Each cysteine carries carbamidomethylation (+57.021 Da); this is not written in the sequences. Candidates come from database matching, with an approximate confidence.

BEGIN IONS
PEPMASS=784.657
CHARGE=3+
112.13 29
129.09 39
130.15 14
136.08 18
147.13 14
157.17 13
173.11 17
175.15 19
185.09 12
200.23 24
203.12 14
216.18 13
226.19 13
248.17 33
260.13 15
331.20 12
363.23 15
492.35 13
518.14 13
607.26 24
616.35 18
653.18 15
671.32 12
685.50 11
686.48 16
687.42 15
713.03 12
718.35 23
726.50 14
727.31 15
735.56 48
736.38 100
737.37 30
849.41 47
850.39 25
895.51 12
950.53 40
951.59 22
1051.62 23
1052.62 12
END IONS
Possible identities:
1. SDGVKESSES(+79.97)TNTTIEDEDTK: 0.35
2. SDGVKESS(+79.97)ESTNTTIEDEDTK: 0.30
3. SDGVKES(+79.97)SESTNTTIEDEDTK: 0.20
4. SDGVKESSEST(+79.97)NTTIEDEDTK: 0.15
Measured neutral mass: 2350.949 Da
Peak annotations for the first candidate:
  129.09 y1-H2O
  147.13 y1
  175.15 a2
  185.09 b2-H2O
  203.12 b2
  248.17 y2
  260.13 b3
  331.20 a4
  363.23 y3
  492.35 y4
  607.26 y5
  616.35 b6
  718.35 y6-H2O
  736.38 y6
  737.37 y6 13C
  849.41 y7
  850.39 y7 13C
  950.53 y8
  951.59 y8 13C
  1051.62 y9
  1052.62 y9 13C

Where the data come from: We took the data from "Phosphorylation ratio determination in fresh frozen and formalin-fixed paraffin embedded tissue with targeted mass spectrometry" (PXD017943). Species: Homo sapiens. Sample details: material: fresh frozen brain tissue; clinical group: normal brain. Note that the instrument was Orbitrap Fusion Lumos. Expect fragment mass errors of up to 0.5 m/z.